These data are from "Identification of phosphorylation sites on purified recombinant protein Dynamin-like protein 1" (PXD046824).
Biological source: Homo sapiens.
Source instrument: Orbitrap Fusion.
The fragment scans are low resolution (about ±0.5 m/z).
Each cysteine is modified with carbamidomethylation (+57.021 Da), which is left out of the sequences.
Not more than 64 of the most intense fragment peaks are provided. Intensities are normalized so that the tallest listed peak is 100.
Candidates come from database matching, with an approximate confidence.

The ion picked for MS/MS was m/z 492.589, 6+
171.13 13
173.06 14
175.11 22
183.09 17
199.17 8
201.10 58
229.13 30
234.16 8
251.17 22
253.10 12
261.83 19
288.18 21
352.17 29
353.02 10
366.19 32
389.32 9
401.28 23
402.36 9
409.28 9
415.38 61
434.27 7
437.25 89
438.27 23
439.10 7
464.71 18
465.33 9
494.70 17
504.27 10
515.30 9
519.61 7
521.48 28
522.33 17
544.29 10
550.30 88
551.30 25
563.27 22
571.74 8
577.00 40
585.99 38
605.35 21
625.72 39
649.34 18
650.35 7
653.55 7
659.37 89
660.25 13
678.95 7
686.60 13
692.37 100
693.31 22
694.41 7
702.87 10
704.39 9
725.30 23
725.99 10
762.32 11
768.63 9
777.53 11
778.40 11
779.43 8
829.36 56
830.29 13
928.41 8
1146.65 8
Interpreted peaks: -
What it could be: unknown